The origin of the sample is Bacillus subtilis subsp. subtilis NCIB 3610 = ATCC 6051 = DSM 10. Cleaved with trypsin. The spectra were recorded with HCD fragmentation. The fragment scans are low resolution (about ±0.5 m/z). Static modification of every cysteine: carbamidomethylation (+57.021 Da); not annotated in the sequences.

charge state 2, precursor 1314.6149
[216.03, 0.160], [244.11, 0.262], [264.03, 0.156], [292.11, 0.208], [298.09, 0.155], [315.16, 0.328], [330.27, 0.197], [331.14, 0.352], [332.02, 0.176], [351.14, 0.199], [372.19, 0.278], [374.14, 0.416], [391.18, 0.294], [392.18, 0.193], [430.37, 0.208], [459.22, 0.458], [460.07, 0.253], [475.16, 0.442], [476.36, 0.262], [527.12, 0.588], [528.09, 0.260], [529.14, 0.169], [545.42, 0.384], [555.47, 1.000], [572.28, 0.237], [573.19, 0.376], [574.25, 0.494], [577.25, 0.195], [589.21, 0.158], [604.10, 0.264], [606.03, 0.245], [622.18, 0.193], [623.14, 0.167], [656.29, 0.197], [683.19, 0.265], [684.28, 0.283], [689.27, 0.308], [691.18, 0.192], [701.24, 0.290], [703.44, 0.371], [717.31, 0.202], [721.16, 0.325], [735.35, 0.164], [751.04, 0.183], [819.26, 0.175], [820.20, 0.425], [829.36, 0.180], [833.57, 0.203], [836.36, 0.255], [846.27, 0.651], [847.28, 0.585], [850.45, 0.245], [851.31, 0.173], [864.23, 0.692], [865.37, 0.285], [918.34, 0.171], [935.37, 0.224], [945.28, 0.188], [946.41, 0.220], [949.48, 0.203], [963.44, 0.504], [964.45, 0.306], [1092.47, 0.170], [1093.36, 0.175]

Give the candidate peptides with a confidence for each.
ELSGWQYVPVTCMQEMDVTGGLK
ID confidence: high

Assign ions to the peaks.
mz,ion
374.14,y4
475.16,y5
574.25,y6
689.27,y7
820.20,y8
949.48,y9
735.35,y13²⁺
833.57,y15²⁺
573.19,b5
701.24,b6
864.23,b7
963.44,b8
683.19,b6-H2O
684.28,b6-NH3
846.27,b7-H2O
945.28,b8-H2O
946.41,b8-NH3
836.36,a7
935.37,a8
865.37,b7 iso1
964.45,b8 iso1